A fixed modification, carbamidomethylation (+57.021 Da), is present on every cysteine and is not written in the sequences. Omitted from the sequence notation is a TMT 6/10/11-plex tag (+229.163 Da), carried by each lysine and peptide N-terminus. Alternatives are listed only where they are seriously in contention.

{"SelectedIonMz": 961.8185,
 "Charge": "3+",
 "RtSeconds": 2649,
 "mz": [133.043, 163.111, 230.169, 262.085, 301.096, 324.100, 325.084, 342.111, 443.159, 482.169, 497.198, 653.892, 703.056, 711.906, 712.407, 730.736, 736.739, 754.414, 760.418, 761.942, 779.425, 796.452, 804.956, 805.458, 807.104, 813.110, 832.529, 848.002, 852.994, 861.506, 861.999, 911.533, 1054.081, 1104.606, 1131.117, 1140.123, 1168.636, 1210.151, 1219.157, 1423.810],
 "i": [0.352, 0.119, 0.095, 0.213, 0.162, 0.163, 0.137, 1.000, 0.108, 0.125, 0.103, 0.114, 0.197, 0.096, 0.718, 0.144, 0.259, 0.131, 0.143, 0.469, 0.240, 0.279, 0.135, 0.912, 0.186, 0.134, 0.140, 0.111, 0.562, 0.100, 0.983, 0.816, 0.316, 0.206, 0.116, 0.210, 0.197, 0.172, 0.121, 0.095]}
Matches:
1) STGKPTLYNVSLIM(ox)SDTASTCY (0.60)
Measured neutral mass: 2882.434 Da
Labelled peaks: y2 342.11 | y3 443.16 | b4 832.53 | b8^2 653.89 | y2-H2O 324.10 | b18-H2O^2 1168.64 | C(cam) immonium 133.04 | intact tag 230.17

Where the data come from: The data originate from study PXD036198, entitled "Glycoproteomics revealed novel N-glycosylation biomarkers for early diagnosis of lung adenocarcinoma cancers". Source species: Homo sapiens. The sample: material: blood plasma; extract: HILIC-enriched N-glycopeptides, deglycosylated with PNGase F; mixed groups: stage I lung adenocarcinoma and healthy controls. Protease used: trypsin. Precursors were fragmented using HCD; instrument: Q Exactive HF.